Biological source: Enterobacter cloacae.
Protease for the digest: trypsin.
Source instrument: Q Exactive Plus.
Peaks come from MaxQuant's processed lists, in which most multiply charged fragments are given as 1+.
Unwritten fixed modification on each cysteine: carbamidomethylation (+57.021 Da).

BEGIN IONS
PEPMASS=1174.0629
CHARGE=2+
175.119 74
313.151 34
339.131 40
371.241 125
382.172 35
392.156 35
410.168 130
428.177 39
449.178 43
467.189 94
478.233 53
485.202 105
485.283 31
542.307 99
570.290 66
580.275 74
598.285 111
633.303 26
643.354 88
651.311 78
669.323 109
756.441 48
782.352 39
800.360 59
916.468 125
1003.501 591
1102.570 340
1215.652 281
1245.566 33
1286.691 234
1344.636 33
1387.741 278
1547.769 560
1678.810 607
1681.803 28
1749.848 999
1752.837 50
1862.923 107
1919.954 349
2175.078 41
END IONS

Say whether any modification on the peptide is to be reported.
No modifications to list.

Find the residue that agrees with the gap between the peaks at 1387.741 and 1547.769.
The separation is 160.028, consistent with cysteine (C) with carbamidomethylation at residue mass 160.031.

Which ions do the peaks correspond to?
y1 at 175.119, y3 at 371.241, y4 at 485.283, y5 at 542.307, y6 at 643.354, y7 at 756.441, y8 at 916.468, y9 at 1003.501, y10 at 1102.570, y11 at 1215.652, y12 at 1286.691, y13 at 1387.741, y14 at 1547.769, y15 at 1678.810, y16 at 1749.848, y17 at 1862.923, y18 at 1919.954, y21 at 2175.078, b5 at 428.177, b6 at 485.202, b7 at 598.285, b8 at 669.323, b9 at 800.360, b13 at 1245.566, b14 at 1344.636, b4-H2O at 339.131, b5-H2O at 410.168, b6-H2O at 467.189, b7-H2O at 580.275, b8-H2O at 651.311, b9-H2O at 782.352, a7 at 570.290, internal GPSA at 313.151

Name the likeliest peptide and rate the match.
DGPSAGIAMCTALVSCLTGNPVR
Confidence: confident, 99%

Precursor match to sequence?
The deviation from the calculated m/z of 1174.0638 is -0.8 ppm.